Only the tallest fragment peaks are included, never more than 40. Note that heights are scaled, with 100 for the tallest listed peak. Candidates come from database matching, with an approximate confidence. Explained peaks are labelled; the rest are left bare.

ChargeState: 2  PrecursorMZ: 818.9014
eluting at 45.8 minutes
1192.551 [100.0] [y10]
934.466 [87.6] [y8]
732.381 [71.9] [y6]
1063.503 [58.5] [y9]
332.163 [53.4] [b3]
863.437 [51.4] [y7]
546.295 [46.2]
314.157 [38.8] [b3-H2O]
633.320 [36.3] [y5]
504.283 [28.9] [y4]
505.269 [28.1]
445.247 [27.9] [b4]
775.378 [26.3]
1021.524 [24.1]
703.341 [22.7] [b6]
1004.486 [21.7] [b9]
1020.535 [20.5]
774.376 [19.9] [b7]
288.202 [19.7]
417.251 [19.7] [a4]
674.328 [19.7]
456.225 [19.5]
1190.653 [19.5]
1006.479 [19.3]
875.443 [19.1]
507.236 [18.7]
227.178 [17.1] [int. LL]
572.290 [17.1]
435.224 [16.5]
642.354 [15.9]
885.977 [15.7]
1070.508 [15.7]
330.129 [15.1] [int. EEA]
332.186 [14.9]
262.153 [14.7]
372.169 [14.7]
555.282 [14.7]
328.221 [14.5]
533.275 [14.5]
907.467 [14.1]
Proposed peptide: MSLLEEAMVELTDR
Confidence: 99%
Formula: C68H117N17O25S2; Calculated mass: 1635.7848 Da; Precursor error: +2.1 ppm; Bonds covered: 8 of 13; From protein: RNA polymerase sigma factor RpoH (rpoH, B8H3C3); Residues: 224-237; Organism: Caulobacter vibrioides; Neutral mass: 1635.788 Da

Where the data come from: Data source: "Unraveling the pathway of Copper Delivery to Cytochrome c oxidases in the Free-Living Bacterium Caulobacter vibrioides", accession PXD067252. The sample was obtained from Caulobacter vibrioides NA1000. Sample conditions: strain: NA1000; material: whole cells. Digestion protease: trypsin. Note that the instrument was timsTOF Pro.